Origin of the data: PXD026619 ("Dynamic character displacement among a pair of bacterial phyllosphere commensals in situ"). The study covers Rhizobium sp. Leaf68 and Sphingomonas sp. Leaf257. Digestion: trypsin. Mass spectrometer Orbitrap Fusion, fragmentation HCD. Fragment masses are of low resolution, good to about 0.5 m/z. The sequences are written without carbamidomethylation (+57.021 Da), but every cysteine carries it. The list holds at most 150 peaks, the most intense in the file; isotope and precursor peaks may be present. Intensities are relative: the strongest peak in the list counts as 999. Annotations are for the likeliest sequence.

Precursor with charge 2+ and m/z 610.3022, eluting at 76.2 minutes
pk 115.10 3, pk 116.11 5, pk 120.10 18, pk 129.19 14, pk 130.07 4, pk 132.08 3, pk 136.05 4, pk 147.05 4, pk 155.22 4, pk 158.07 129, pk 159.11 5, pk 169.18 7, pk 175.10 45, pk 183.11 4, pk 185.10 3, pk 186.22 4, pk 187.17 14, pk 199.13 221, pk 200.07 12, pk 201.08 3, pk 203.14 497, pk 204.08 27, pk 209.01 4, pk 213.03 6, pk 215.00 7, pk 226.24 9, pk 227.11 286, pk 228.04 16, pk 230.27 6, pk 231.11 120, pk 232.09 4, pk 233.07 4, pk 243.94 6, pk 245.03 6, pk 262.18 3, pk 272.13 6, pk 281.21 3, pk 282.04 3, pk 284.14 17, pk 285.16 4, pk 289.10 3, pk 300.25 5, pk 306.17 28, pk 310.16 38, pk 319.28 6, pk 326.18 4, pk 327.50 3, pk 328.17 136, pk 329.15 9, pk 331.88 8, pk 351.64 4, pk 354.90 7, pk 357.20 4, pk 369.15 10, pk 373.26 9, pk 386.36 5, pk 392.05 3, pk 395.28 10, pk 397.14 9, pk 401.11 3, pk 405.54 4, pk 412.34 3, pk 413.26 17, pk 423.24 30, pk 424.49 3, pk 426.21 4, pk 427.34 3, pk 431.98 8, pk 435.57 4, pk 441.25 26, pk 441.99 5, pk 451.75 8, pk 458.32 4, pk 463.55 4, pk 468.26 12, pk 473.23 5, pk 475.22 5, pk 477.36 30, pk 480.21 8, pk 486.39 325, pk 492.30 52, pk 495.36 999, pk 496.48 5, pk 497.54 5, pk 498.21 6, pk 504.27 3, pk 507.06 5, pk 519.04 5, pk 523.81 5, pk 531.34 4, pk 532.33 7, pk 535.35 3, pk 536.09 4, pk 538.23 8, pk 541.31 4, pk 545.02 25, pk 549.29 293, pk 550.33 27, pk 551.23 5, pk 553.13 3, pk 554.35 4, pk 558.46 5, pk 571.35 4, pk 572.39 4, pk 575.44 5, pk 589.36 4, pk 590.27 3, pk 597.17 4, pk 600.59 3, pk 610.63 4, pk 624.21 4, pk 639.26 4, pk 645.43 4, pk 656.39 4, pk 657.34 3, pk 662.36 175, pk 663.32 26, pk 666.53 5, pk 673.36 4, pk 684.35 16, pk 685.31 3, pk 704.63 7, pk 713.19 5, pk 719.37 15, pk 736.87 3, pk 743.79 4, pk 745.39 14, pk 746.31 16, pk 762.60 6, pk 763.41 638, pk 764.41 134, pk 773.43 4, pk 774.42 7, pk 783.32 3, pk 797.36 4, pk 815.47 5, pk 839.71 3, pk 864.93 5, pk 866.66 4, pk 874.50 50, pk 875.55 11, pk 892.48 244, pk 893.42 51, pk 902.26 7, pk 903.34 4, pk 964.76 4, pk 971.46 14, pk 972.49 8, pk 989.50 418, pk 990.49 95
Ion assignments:
ion	m/z
y1	175.10
y2	306.17
y3	492.30
y4	549.29
y5	662.36
y6	763.41
y7	892.48
y8	989.50
y8²⁺	495.36
y9²⁺	545.02
b2	231.11
b3	328.17
y1-NH3	158.07
y7-H2O	874.50
y8-H2O²⁺	486.39
b3-H2O	310.16
a2	203.14
y4 13C	550.33
y5 13C	663.32
y6 13C	764.41
y7-H2O 13C	875.55
y7 13C	893.42
y8 13C	990.49
Peptide candidates: {"MVPETLGWMR": "near certain, 99%"}
Elemental formula: C54H86N14O14S2
Monoisotopic mass: 1218.5889 Da
Error: +0.7 ppm
Bonds covered: 9 of 9
From protein: Tetratricopeptide repeat family protein (N4G62_09390, A0ABU5LQM0)
Residues: 220-229